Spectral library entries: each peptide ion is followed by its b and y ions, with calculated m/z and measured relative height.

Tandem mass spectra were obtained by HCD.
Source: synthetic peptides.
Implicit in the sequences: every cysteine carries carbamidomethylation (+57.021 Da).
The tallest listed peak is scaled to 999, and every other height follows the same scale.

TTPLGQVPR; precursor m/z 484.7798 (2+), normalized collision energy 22
203.103 80 b2
383.732 999 y7++
434.256 10 y8++
556.320 50 y5
669.404 10 y6
766.457 190 y7

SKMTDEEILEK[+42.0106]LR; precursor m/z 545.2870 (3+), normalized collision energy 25
175.119 70 y1
216.134 50 b2
288.203 110 y2
294.179 20 y4++
350.721 330 y5++
407.263 70 y6++
411.171 90 b7++
448.222 20 b4
458.309 300 y3
467.713 60 b8++
471.785 50 y7++
524.255 40 b9++
563.249 50 b5
587.351 999 y4
692.292 70 b6
700.435 949 y5
813.519 140 y6
821.335 699 b7
934.419 559 b8
942.562 80 y7
1047.503 60 b9

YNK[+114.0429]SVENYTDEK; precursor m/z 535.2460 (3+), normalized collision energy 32
147.113 509 y1
276.155 939 y2
278.114 280 b2
328.150 90 y5++
391.182 380 y3
475.222 110 b7++
492.230 999 y4
520.251 190 b3
607.283 230 b4
655.293 619 y5
706.352 260 b5
769.336 659 y6
835.394 130 b6
898.379 509 y7
949.437 120 b7
1084.479 140 y9

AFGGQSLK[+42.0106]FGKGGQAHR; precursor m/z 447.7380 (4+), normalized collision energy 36
175.119 330 y1
219.113 170 b2
312.178 80 y2
313.162 20 y6++
376.540 20 y10+++
377.209 160 y7++
383.215 130 y3
405.720 310 y8++
479.254 480 y9++
511.274 50 y4
564.307 569 y10++
568.295 160 y5
620.849 130 y11++
625.316 999 y6
664.365 230 y12++
753.411 160 y7
785.416 20 y15++
810.433 629 y8
957.501 470 y9
1127.607 90 y10

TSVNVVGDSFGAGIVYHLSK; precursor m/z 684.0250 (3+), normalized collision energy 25
147.113 25 y1
189.087 126 b2
234.145 63 y2
288.155 51 b3
373.713 13 y6++
402.198 76 b4
501.267 126 b5
600.335 63 b6
639.846 63 y12++
647.351 63 y5
697.359 25 y13++
725.870 493 y14++
746.420 126 y6
775.404 999 y15++
824.938 215 y16++
881.960 594 y17++
916.525 152 y8
931.494 202 y18++
975.010 38 y19++
1044.584 101 y10

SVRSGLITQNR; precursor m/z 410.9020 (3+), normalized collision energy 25
175.119 20 y1
259.638 140 y4++
289.162 90 y2
300.677 30 b6++
316.180 40 y5++
357.219 10 b7++
407.743 50 b8++
417.220 290 y3
487.262 90 b5
518.268 999 y4
522.799 60 y9++
600.346 929 b6
631.352 110 y5
713.430 170 b7

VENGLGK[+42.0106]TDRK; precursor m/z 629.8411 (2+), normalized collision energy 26
147.113 100 y1
229.118 290 b2
303.214 330 y2
343.161 80 b3
400.183 110 b4
418.241 60 y3
458.764 60 y8++
513.267 60 b5
515.786 999 y9++
519.289 130 y4
556.788 20 b10++
580.307 440 y10++
689.394 110 y5
740.394 20 b7
746.416 609 y6
859.500 140 y7
916.521 260 y8
956.468 100 b9
1030.564 430 y9
1112.569 60 b10
1159.607 40 y10

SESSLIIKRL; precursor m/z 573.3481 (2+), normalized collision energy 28
217.082 629 b2
288.203 120 y2
304.114 170 b3
321.737 30 y5++
378.279 60 y6++
391.146 90 b4
416.298 260 y3
421.795 160 y7++
465.311 979 y8++
504.230 140 b5
507.801 170 b9++
529.382 769 y4
529.832 170 y9++
617.314 120 b6
642.466 929 y5
730.398 20 b7
755.550 360 y6
842.582 350 y7
929.614 999 y8

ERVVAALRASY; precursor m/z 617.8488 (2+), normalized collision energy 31
182.081 70 y1
286.151 150 b2
340.150 30 y3
385.219 50 b3
448.277 220 b8++
475.277 80 y9++
483.796 40 b9++
484.288 40 b4
496.251 40 y4
527.312 150 b10++
553.327 999 y10++
609.336 689 y5
626.362 110 b6
680.373 100 y6
739.446 70 b7
751.410 210 y7
850.478 180 y8
949.547 360 y9

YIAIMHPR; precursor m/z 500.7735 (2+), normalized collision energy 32
175.119 20 y1
270.639 30 y4++
272.172 120 y2
277.155 230 b2
327.181 30 y5++
348.192 140 b3
362.700 110 y6++
409.231 110 y3
419.242 40 y7++
461.276 10 b4
540.271 280 y4
653.355 210 y5
724.392 999 y6
837.476 50 y7

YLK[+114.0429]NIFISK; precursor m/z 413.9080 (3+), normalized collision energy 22
147.113 110 y1
174.118 20 y3++
234.145 400 y2
247.652 130 y4++
260.150 50 b3++
277.155 130 b2
304.194 40 y5++
317.171 40 b4++
347.229 639 y3
373.713 40 b5++
447.248 30 b6++
482.285 200 y7++
494.297 999 y4
519.293 60 b3
538.827 90 y8++
607.381 80 y5
633.336 220 b4
721.424 80 y6
746.420 220 b5
893.488 40 b6